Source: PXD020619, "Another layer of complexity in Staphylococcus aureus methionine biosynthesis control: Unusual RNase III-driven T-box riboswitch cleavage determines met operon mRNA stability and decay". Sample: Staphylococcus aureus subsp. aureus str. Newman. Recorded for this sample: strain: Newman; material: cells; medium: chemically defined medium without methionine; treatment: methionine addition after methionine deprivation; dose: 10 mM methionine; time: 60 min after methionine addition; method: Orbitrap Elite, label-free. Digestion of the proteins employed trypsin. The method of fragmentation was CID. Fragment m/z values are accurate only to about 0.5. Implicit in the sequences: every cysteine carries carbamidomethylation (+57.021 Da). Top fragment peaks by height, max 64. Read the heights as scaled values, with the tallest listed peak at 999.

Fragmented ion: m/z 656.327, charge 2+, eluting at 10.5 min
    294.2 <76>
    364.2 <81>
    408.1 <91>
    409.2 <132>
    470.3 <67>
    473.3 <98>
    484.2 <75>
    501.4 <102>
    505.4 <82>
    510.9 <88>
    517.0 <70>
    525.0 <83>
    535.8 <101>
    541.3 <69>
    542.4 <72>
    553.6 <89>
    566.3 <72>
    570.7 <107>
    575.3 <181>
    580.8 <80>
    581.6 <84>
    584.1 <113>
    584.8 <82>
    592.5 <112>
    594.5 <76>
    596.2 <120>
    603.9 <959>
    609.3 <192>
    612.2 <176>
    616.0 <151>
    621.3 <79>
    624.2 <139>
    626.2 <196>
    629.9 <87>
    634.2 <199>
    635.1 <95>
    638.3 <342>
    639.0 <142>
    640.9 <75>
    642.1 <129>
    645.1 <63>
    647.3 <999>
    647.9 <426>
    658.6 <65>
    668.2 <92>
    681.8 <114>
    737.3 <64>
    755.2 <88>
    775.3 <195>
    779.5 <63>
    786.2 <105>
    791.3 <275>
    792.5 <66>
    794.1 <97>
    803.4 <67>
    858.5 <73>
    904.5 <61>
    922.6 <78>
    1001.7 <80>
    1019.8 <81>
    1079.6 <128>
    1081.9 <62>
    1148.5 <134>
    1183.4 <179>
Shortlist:
#1 YEDLDGKKESK - good
Modified residues: none
Monoisotopic mass: 1310.6354 Da
Share of listed intensity explained: 22%
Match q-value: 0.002
Organism: Staphylococcus aureus
Measured neutral mass: 1310.639 Da
Order not shown by the fragments: Y1-E2, D5-K11
Peak annotations: {"y7": 791.3, "y8": 904.5, "y9": 1019.8, "b3": 408.1, "y4-H2O": 473.3, "y9-H2O": 1001.7, "b7-H2O": 803.4, "y10 or b10-NH3": 1148.5, "precursor-H2O++": 647.3, "y7 13C": 792.5}